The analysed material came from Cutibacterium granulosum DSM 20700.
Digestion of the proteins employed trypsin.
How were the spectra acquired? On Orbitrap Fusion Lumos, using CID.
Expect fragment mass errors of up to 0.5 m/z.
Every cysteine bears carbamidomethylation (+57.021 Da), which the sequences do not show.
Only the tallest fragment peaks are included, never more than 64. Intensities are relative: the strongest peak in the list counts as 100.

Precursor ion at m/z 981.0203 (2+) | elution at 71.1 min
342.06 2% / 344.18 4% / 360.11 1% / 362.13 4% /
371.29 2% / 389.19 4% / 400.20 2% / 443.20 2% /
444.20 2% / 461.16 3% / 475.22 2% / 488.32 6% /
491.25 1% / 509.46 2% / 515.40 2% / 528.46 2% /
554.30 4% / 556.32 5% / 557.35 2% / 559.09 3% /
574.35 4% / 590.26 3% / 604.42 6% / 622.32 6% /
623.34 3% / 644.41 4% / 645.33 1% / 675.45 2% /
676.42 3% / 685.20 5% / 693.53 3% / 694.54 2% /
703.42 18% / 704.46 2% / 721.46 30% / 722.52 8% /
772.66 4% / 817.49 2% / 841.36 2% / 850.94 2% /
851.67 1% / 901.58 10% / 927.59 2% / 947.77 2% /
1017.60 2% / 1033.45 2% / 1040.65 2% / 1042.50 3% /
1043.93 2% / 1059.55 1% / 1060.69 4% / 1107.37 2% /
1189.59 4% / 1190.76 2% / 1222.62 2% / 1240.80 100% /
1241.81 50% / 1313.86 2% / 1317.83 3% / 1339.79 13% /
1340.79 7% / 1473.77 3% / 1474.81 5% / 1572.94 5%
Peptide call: LFTMEVPEIEQGVVEIK
Estimated confidence: confident, 99%
Mods: none
Elemental formula: C89H145N19O28S
Theoretical neutral mass: 1960.0227 Da
Precursor mass error: +1.7 ppm
Share of listed intensity explained: 79%
Backbone bonds with an ion: 8 of 16
Source protein: Transcription termination/antitermination protein NusA (nusA, U1F928)
Location: 186-202
Organism: Cutibacterium granulosum
Neutral mass: 1960.026 Da
Residues the ladder does not order: L1-T3, M4-E5, P7-I9, G12-V13, E15-K17
Assignments: {"b(3)-H2O": 344.18, "b(3)": 362.13, "y(3)": 389.19, "b(4)-H2O": 475.22, "y(4)": 488.32, "b(5)-H2O": 604.42, "b(5)": 622.32, "b(5) iso1": 623.34, "y(6)": 644.41, "y(6) iso1": 645.33, "a(6)": 693.53, "b(6)-H2O": 703.42, "b(6)-H2O iso1": 704.46, "b(6)": 721.46, "b(6) iso1": 722.52, "y(7)": 772.66, "y(8)": 901.58, "b(9)-H2O": 1042.50, "b(9)": 1060.69, "b(10)": 1189.59, "b(10) iso1": 1190.76, "y(11)-H2O": 1222.62, "y(11)": 1240.80, "y(11) iso1": 1241.81, "b(11)": 1317.83, "y(12)": 1339.79, "y(12) iso1": 1340.79, "b(13)": 1473.77, "b(14)": 1572.94}